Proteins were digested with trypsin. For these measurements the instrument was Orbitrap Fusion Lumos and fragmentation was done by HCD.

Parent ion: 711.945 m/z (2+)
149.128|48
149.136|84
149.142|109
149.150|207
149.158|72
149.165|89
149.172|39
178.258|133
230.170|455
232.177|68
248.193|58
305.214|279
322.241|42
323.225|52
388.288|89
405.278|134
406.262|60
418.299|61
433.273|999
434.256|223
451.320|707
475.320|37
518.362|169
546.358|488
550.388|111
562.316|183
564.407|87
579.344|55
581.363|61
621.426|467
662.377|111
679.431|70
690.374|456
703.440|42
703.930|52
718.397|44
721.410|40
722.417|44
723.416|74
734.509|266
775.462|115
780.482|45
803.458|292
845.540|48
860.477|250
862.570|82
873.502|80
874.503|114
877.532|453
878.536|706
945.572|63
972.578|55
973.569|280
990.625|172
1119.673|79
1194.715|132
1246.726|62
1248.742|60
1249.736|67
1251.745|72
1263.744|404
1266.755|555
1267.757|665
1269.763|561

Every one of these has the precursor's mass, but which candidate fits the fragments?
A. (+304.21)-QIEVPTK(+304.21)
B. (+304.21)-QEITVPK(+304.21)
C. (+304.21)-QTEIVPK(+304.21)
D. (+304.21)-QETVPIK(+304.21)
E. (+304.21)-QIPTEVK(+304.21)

E

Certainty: very strong, 99%
Ions assigned: y1 +K(+304.21) at 451.320; y2 +V at 550.388; y3 +E at 679.431; y4 +T at 780.482; y5 +P at 877.532; y6 +I at 990.625; b1 +(+304.21)-Q at 433.273; b2 +I at 546.358; b5 +PTE at 873.502; b6 +V at 972.578; a1 at 405.278; a2 at 518.362; cleaved tag at 305.214